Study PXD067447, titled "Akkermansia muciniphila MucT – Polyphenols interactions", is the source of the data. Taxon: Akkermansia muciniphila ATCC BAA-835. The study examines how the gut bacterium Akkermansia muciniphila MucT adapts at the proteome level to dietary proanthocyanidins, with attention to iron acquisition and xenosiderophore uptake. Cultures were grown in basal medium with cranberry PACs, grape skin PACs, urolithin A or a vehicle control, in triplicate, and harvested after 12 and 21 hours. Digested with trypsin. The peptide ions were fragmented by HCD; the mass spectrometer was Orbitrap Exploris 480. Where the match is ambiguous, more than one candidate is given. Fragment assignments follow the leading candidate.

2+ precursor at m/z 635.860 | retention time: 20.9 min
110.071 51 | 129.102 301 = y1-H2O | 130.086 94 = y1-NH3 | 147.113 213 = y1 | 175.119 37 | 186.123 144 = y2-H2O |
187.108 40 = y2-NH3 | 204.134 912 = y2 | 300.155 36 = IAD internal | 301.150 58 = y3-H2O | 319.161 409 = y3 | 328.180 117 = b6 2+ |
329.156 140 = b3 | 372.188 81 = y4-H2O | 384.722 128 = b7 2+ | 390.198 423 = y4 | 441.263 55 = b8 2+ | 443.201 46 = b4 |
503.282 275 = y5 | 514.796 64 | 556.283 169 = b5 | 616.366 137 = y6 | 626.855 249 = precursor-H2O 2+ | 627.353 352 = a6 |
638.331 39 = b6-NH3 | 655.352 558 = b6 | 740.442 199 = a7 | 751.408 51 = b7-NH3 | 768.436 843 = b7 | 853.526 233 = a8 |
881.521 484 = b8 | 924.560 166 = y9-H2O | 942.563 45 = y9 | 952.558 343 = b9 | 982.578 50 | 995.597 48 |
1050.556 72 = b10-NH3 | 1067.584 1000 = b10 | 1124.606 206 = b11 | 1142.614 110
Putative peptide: RGDNLVIIADGK, probability 99%
Molecular formula: C54H95N17O18 | Monoisotopic mass: 1269.7041 Da | Cleavages seen: 9 of 11 | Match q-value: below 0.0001 | Order taken from the database: R1-D3